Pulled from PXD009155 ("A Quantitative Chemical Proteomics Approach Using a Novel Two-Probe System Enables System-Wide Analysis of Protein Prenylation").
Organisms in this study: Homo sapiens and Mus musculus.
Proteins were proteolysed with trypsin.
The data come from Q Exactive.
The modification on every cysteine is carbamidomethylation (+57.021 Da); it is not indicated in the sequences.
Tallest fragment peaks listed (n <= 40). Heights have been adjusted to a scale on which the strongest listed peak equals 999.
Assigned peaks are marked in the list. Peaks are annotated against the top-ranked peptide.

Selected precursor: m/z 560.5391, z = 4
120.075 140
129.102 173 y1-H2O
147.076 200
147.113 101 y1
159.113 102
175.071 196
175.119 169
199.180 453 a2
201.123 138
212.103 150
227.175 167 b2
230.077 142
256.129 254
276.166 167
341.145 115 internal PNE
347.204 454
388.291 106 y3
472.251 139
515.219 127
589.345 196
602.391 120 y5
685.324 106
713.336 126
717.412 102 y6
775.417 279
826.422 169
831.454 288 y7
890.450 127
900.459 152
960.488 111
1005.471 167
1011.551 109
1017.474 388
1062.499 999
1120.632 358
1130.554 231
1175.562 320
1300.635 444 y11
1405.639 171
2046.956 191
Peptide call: ILVNHQSFPNEENDVDKIK
Chance of being right: 90%
Modifications: none
Molecular formula: C98H155N27O33
Theoretical neutral mass: 2238.1281 Da
Precursor mass error: -0.3 ppm
Matched intensity: 24%
Protein: Ras-related protein Rab-32 (RAB32, Q13637)
Residues: 192-210
Measured neutral mass: 2238.127 Da
Order taken from the database: V3-F8, P9-E12, V15-D16, K17-I18